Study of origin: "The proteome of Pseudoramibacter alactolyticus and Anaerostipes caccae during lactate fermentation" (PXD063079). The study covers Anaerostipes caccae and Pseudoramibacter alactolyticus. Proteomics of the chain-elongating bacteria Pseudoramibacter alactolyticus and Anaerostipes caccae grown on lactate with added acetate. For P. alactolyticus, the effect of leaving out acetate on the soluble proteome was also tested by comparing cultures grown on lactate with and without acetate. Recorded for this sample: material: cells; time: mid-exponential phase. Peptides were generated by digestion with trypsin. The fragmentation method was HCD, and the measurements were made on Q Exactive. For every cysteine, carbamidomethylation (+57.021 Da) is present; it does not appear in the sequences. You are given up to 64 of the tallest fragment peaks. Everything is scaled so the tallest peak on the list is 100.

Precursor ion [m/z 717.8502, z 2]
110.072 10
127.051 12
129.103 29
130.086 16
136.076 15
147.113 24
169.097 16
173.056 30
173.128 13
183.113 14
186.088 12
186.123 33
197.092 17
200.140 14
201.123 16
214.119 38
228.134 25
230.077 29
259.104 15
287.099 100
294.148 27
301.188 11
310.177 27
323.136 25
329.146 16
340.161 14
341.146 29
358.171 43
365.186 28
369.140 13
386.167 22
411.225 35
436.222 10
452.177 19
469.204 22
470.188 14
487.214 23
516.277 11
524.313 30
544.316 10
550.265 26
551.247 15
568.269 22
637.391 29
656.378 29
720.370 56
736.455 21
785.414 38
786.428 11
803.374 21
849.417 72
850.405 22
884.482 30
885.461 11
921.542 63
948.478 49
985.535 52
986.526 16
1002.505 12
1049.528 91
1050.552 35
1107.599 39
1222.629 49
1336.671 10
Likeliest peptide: GDNVTVEGINAAM(ox)K [near certain, 99%]
PTMs: oxidation on M13
Error: +2.6 ppm
Intensity explained: 51%
Bond coverage: 11 of 13
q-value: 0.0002
Species: Anaerostipes caccae
Assignments:
110.072 10 unassigned
127.051 12 unassigned
129.103 29 y1-H2O
130.086 16 y1-NH3
136.076 15 unassigned
147.113 24 y1
169.097 16 unassigned
173.056 30 b2
173.128 13 unassigned
183.113 14 unassigned
186.088 12 unassigned
186.123 33 unassigned
197.092 17 unassigned
200.140 14 unassigned
201.123 16 unassigned
214.119 38 unassigned
228.134 25 unassigned
230.077 29 unassigned
259.104 15 a3
287.099 100 b3
294.148 27 y2
301.188 11 y3-CH4SO
310.177 27 unassigned
323.136 25 unassigned
329.146 16 DNV internal
340.161 14 unassigned
341.146 29 unassigned
358.171 43 a4
365.186 28 y3
369.140 13 b4-NH3
386.167 22 b4
411.225 35 unassigned
436.222 10 y4
452.177 19 unassigned
469.204 22 b5-H2O
470.188 14 b5-NH3
487.214 23 b5
516.277 11 unassigned
524.313 30 unassigned
544.316 10 unassigned
550.265 26 y5
551.247 15 unassigned
568.269 22 b6-H2O
637.391 29 unassigned
656.378 29 unassigned
720.370 56 y7
736.455 21 unassigned
785.414 38 y8-CH4SO
786.428 11 unassigned
803.374 21 unassigned
849.417 72 y8
850.405 22 unassigned
884.482 30 y9-CH4SO
885.461 11 unassigned
921.542 63 unassigned
948.478 49 y9
985.535 52 y10-CH4SO
986.526 16 unassigned
1002.505 12 unassigned
1049.528 91 y10
1050.552 35 unassigned
1107.599 39 unassigned
1222.629 49 unassigned
1336.671 10 unassigned